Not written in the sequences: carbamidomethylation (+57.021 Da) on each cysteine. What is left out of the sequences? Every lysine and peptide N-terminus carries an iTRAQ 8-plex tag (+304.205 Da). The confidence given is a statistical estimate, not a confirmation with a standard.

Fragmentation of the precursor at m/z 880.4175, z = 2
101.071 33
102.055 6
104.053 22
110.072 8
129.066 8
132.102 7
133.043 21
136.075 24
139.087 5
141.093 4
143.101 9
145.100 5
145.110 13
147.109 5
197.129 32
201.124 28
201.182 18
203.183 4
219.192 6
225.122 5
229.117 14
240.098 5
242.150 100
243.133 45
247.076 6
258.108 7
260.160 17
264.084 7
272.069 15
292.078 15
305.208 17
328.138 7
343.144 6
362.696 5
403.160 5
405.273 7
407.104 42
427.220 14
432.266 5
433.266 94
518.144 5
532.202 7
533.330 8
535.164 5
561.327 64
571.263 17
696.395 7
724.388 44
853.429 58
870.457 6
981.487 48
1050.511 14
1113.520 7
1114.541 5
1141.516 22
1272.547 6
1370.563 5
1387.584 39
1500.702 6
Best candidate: QQYEQCMDLQL
Probability correct: 0.99
Formula: C67[13C]7H118N19[15N]O25S2
Precursor error: -1.1 ppm
Explained intensity: 76%
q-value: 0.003
Measured neutral mass: 1758.820 Da
Cleavage: one end was not made by the enzyme
Peak assignments: 242.15 y2-H2O, 433.27 b1, 561.33 b2, 853.43 b4, 981.49 b5, 243.13 y2-NH3, 724.39 b3, 407.10 int. CMD, 1387.58 b8, 101.07 imm. Q, 201.12 int. DL-CO, 136.08 imm. Y, 104.05 imm. M, 1141.52 b6, 133.04 imm. C(cam), 305.21 tag ion, 260.16 y2, 292.08 int. CM, 229.12 int. DL, 533.33 a2, 132.10 y1, 405.27 a1, 696.40 a3, 258.11 int. EQ, 1113.52 a6, 102.06 imm. E, 1272.55 b7, 240.10 int. EQ-H2O, 1370.56 b8-NH3, 535.16 int. QCMD

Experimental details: Protease for the digest: trypsin. MS instrument: Q Exactive.